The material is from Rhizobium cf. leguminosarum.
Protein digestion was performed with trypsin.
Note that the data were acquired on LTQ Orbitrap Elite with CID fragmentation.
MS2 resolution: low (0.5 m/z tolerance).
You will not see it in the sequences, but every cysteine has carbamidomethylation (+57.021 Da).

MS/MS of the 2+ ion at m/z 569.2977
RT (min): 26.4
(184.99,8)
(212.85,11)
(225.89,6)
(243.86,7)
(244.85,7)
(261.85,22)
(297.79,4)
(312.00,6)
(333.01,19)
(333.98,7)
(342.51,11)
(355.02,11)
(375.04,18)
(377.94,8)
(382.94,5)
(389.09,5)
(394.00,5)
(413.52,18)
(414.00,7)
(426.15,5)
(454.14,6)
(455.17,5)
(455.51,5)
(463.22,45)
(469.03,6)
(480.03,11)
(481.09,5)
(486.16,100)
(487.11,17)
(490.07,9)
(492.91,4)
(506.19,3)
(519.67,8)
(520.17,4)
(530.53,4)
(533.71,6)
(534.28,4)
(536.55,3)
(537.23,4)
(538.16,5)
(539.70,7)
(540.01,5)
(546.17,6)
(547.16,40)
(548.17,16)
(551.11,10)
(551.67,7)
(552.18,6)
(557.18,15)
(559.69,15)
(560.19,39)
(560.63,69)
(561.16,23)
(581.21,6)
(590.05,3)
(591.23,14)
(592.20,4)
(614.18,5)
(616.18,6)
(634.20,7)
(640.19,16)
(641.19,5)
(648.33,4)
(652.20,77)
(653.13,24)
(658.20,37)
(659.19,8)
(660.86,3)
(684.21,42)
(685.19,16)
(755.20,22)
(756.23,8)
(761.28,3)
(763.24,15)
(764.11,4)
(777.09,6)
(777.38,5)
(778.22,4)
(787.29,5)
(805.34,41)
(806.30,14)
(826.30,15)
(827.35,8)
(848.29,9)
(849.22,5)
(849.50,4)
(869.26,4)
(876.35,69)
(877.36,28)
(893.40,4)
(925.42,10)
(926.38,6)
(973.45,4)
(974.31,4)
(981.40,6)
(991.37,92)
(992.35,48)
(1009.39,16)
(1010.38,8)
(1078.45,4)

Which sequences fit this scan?
- RLTDATFADK | near certain

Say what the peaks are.
333.01 y3 | 480.03 y4 | 481.09 y4 M+1 | 486.16 b4 | 487.11 b4 M+1 | 557.18 b5 | 560.63 p-H2O++ | 581.21 y5 | 634.20 y6-H2O | 640.19 b6-H2O | 652.20 y6 | 653.13 y6 M+1 | 658.20 b6 | 659.19 b6 M+1 | 787.29 b7-H2O | 805.34 b7 | 806.30 b7 M+1 | 876.35 b8 | 877.36 b8 M+1 | 973.45 b9-H2O | 974.31 b9-NH3 | 981.40 y9 | 991.37 b9 | 992.35 b9 M+1